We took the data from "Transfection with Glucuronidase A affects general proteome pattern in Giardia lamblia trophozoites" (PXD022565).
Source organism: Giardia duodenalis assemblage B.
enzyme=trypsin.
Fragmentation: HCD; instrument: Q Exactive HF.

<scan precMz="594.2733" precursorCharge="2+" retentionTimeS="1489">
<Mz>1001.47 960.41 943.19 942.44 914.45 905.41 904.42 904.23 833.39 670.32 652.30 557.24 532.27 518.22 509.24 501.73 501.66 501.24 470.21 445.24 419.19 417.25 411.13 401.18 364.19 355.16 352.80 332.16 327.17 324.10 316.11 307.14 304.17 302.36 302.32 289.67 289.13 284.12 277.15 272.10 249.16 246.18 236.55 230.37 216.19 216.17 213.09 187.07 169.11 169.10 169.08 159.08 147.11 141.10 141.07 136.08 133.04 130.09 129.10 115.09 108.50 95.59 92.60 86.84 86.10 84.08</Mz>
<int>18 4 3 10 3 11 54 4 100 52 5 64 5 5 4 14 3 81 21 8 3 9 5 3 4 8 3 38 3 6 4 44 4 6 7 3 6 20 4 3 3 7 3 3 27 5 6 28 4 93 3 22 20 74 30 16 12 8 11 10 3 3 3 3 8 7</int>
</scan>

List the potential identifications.
ADPAYISYC[+57.0215]K
Confidence: 0.99
Next best: none

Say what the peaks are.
{"immonium K-NH3": 84.08, "immonium L/I": 86.10, "y1-H2O+": 129.10, "y1-NH3+": 130.09, "immonium C(cam)": 133.04, "immonium Y": 136.08, "internal PA-CO": 141.10, "y1+": 147.11, "a2+": 159.08, "internal PA": 169.10, "b2+": 187.07, "internal DP": 213.09, "internal YI-CO": 249.16, "internal YI": 277.15, "b3+": 284.12, "y2-H2O+": 289.13, "y2+": 307.14, "internal YC[+57.0215]": 324.10, "a4+": 327.17, "internal PAY": 332.16, "b4+": 355.16, "internal YIS": 364.19, "internal SYC[+57.0215]": 411.13, "internal PAYI": 445.24, "y3+": 470.21, "y8++": 501.24, "b5+": 518.22, "y4+": 557.24, "y5-H2O+": 652.30, "y5+": 670.32, "y6+": 833.39, "y7+": 904.42, "y8+": 1001.47}